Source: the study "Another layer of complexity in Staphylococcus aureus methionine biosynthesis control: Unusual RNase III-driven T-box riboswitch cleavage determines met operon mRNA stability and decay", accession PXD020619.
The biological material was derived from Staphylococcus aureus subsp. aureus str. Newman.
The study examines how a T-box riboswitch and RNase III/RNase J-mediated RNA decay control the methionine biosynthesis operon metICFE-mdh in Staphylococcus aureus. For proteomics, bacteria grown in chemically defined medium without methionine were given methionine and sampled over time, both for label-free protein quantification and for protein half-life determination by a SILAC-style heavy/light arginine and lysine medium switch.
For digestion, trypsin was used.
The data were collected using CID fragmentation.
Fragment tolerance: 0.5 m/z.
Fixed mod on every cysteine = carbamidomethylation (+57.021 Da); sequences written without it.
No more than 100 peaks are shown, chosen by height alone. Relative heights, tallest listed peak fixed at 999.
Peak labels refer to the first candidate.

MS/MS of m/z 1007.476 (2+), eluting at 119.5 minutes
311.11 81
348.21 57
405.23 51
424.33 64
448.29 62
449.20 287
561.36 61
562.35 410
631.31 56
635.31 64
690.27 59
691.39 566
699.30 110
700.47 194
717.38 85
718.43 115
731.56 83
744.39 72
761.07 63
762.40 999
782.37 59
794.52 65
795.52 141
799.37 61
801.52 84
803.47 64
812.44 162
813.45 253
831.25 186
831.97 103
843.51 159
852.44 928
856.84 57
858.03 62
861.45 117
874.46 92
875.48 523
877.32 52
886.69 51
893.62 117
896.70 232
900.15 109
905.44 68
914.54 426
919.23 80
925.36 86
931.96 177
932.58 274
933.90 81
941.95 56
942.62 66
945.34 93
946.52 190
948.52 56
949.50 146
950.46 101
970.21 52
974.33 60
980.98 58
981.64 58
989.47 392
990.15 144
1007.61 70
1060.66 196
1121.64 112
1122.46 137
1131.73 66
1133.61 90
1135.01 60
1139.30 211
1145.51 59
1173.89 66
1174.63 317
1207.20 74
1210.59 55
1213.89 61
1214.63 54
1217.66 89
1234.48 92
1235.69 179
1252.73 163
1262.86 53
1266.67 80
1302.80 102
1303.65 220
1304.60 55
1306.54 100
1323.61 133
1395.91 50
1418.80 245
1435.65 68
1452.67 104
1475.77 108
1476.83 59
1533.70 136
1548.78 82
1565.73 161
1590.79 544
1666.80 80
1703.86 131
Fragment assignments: 348.21: y2 | 449.20: y3 | 562.35: y4 | 691.39: y5 | 762.40: y6 | 875.48: y7 | 946.52: y8 | 1060.66: y9 | 1174.63: y10 | 1303.65: y11 | 1418.80: y12 | 1533.70: y13 | 1590.79: y14 | 1703.86: y15 | 852.44: y15++ | 933.90: y16++ | 311.11: b2 | 424.33: b3 | 1323.61: b12 | 1452.67: b13 | 1565.73: b14 | 1666.80: b15 | 744.39: y6-H2O | 1122.46: b10-NH3 | 1234.48: b11-H2O | 1306.54: b12-NH3 | 1435.65: b13-NH3 | 1548.78: b14-NH3 | 812.44: a7 | 1304.60: y11 iso1
Peptide: FYIGDDENNALAEITYR(+10) (confident, 99%)
Mods: a heavy SILAC label on R17
Calculated mass: 2012.9355 Da
Taxon: Staphylococcus aureus
Order not shown by the fragments: Y16-R17